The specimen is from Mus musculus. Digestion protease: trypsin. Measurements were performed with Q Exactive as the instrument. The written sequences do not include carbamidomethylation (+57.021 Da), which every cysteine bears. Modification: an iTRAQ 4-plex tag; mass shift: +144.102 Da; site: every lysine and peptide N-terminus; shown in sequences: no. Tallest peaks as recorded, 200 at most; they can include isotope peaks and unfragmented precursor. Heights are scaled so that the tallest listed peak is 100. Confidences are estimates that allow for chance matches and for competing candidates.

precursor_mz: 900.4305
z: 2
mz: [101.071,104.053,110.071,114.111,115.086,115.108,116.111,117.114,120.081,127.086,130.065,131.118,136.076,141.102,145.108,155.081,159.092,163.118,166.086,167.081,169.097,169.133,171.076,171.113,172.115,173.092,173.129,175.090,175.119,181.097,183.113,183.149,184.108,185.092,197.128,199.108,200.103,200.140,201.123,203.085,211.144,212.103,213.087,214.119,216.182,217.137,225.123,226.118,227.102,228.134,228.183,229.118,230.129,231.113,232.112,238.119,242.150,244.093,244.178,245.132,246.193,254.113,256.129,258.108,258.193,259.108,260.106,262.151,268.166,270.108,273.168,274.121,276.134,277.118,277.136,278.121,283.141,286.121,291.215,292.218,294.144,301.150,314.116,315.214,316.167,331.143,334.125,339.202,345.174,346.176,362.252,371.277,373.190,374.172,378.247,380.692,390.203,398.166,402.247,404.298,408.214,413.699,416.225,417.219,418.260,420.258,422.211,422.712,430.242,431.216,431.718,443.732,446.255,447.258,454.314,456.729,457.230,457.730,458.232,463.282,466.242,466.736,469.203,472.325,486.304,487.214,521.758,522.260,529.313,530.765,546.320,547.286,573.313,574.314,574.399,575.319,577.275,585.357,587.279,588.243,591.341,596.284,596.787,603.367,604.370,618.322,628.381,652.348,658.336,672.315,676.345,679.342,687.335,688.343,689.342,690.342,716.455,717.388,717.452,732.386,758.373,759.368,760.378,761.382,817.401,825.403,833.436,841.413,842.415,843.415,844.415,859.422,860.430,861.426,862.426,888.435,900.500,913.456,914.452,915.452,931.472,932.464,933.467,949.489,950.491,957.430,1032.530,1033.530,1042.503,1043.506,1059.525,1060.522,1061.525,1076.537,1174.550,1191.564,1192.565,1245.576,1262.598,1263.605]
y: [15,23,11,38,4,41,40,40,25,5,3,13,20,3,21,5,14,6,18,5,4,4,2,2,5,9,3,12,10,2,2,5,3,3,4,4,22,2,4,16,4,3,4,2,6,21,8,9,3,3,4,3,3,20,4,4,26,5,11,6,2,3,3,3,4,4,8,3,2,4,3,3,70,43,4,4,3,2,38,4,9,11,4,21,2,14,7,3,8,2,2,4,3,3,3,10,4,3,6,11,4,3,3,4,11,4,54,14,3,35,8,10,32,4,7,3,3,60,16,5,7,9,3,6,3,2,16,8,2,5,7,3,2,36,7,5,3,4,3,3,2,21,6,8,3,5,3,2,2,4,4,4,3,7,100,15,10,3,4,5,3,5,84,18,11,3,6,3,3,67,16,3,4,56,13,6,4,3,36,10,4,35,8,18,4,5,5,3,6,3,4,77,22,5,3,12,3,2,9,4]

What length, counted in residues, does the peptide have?
Peptide length = 15 residues.

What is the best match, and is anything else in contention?
VAMQDATAQMAMLQF (confidence 99%)

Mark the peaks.
166.086 y1; 294.144 y2; 244.178 b1; 315.214 b2; 446.255 b3; 574.314 b4; 689.342 b5; 760.378 b6; 861.426 b7; 932.464 b8; 1060.522 b9; 1191.564 b10; 1262.598 b11; 276.134 y2-H2O; 277.118 y2-NH3; 390.203 y3-NH3; 672.315 b5-NH3; 843.415 b7-H2O; 914.452 b8-H2O; 1042.503 b9-H2O; 1245.576 b11-NH3; 216.182 a1; 418.260 a3; 546.320 a4; 732.386 a6; 833.436 a7; 1032.530 a9; 155.081 int AT-H2O; 173.092 int AT; 175.090 int AM-CO; 200.103 int AQ; 203.085 int AM; 217.137 int ML-CO; 232.112 int MQ-CO; 242.150 int LQ; 244.093 int QD; 245.132 int ML; 260.106 int MQ; 283.141 int TAQ-H2O; 301.150 int TAQ; 316.167 int AML; 331.143 int AMQ; 334.125 int MAM; 373.190 int MLQ; 101.071 immonium Q; 104.053 immonium M; 120.081 immonium F; 145.108 tag ion; 114.111 reporter ion; 115.108 reporter ion; 116.111 reporter ion; 117.114 reporter ion; 277.136 y2-H2O isotope; 278.121 y2-NH3 isotope; 447.258 b3 isotope; 575.319 b4 isotope; 690.342 b5 isotope; 761.382 b6 isotope; 844.415 b7-H2O isotope; 862.426 b7 isotope; 915.452 b8-H2O isotope; 933.467 b8 isotope; 1033.530 a9 isotope; 1043.506 b9-H2O isotope; 1061.525 b9 isotope; 1192.565 b10 isotope; 1263.605 b11 isotope

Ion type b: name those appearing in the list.
b1, b2, b3, b4, b5, b6, b7, b8, b9, b10 and b11.

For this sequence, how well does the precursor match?
Error in ppm: -4.1 (calculated m/z 900.4342).